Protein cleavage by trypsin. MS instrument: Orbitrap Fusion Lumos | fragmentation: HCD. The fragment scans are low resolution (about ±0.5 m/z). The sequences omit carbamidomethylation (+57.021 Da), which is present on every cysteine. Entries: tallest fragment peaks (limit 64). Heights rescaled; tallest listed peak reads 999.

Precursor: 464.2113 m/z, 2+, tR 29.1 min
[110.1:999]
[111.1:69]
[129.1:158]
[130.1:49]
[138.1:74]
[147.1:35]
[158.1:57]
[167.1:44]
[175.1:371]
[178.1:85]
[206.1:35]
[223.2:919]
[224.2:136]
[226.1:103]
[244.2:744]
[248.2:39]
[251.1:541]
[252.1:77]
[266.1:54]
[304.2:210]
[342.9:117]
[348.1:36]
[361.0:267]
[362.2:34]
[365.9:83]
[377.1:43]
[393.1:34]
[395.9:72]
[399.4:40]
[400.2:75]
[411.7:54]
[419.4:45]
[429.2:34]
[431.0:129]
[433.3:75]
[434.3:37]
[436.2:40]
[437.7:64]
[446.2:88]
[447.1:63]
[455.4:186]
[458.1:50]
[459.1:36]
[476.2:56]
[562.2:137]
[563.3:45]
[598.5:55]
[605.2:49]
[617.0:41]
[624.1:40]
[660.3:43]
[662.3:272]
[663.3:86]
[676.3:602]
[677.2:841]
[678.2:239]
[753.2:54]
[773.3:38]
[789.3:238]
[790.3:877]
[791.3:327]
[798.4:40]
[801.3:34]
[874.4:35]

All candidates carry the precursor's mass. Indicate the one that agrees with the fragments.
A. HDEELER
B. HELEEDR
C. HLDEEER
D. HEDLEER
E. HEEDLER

(C)

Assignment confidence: very strong
Fragment matches:
y1	175.1
y2	304.2
y3	433.3
y4	562.2
y5	677.2
y6	790.3
b2	251.1
b5	624.1
b6	753.2
y1-NH3	158.1
y5-NH3	660.3
y6-NH3	773.3
b3-H2O	348.1
a2	223.2
precursor-H2O++	455.4
y4 iso1	563.3
y5 iso1	678.2
y6 iso1	791.3